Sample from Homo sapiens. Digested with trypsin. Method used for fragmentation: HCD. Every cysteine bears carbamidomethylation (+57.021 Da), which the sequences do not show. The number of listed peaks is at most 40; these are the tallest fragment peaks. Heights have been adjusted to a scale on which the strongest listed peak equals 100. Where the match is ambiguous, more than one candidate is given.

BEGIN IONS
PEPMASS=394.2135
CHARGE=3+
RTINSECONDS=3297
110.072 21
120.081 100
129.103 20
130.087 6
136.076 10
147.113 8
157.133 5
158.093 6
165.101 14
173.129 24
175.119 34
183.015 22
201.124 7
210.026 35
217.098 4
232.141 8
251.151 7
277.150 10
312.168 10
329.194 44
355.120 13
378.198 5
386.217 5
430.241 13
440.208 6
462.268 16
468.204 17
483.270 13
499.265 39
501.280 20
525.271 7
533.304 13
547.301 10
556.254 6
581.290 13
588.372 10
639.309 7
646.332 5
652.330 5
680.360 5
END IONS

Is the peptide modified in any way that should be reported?
No, none to report.

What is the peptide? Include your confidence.
GCHLLVATPGR
Probability correct: 99%

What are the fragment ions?
immonium H	110.072
y1-NH3	158.093
y3^2	165.101
y1	175.119
y2	232.141
y3-NH3	312.168
y3	329.194
b3	355.120
y4	430.241
a4	440.208
b4	468.204
y5-H2O	483.270
y5	501.280
b5	581.290
b6	680.360

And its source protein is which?
ATP-dependent RNA helicase DDX3X (DDX3X, O00571), residues 316 to 326 (not unique: other genes encoding it, 1).

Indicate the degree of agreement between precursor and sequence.
The theoretical m/z is 394.2134, which gives an error of +0.3 ppm.